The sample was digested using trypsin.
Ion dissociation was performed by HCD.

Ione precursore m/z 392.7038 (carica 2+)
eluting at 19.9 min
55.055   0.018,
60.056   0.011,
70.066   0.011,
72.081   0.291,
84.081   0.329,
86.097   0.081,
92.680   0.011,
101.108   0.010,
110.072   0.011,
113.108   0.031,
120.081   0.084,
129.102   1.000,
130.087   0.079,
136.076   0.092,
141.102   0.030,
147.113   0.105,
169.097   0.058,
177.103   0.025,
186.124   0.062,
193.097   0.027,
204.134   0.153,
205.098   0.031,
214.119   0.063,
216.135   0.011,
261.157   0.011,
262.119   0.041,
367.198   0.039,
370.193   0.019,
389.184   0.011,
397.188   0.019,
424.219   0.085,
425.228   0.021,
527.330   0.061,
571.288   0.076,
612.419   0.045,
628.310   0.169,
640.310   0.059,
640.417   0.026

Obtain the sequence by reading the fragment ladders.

The 2+ precursor ion, m/z 392.7038, has neutral mass 783.393 Da.

From a start of water plus a proton (19.018), the y ions read from the C-terminal end:
y1 147.113: +128.095 = K
y2 204.134: +57.021 = G
y3 367.198: +163.064 = Y
y4 424.219: +57.021 = G
y5 571.288: +147.069 = F
y6 628.310: +57.022 = G
From the last y ion up to MH+: 156.09 = V with the terminal +57.02

Match = (+57.02)-VGFGYGK, mass (calc.) = 783.392 Da.

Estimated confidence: high
Assigned peaks:
immonium V 72.081
immonium K-17 84.081
immonium K 101.108
immonium F 120.081
a1 129.102
y1-17 130.087
immonium Y 136.076
y1 147.113
int GF-28 177.103
a2 186.124
y2 204.134
int GF 205.098
b2 214.119
int GFG 262.119
y3 367.198
y4 424.219
y5 571.288
y6 628.310